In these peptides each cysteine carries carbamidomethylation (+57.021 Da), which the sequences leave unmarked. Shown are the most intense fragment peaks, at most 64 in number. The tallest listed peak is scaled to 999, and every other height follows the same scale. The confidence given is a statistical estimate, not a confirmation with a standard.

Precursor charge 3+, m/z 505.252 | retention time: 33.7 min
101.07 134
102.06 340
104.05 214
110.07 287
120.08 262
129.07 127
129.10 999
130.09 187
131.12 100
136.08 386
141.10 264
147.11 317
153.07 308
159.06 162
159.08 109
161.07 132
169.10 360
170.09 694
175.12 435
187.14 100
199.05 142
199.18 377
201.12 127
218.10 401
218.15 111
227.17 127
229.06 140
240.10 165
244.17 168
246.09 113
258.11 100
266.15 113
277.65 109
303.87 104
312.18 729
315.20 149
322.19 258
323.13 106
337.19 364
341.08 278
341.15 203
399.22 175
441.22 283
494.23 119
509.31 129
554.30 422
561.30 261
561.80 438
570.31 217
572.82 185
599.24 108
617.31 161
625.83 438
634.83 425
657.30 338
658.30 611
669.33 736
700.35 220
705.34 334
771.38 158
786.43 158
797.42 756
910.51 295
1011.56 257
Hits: {"NMEQTIKDLQ(deam)HR": "firm, 99%"}
Modified residues: deamidation on Q10
Monoisotopic mass: 1512.7355 Da
Explained intensity: 46%
Bonds covered: 11 of 11
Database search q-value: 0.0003
Precursor neutral mass: 1512.734 Da
Residues whose order the peaks leave open: none
Fragment annotation: 175.12 [y1], 312.18 [y2], 441.22 [y3], 554.30 [y4], 277.65 [y4^2], 669.33 [y5], 797.42 [y6], 399.22 [y6^2], 910.51 [y7], 1011.56 [y8], 570.31 [y9^2], 634.83 [y10^2], 700.35 [y11^2], 246.09 [b2], 561.30 [y9-H2O^2], 561.80 [y9-NH3^2], 625.83 [y10-H2O^2], 229.06 [b2-NH3], 218.10 [a2], 240.10 [EQ-H2O internal], 258.11 [EQ internal], 101.07 [immonium Q], 102.06 [immonium E], 104.05 [immonium M], 110.07 [immonium H]

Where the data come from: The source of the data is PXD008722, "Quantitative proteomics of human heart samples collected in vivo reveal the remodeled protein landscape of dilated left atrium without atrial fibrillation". The sample was taken from Homo sapiens. Digestion enzyme: trypsin. Peptides were fragmented with HCD and the spectra were recorded on Q Exactive.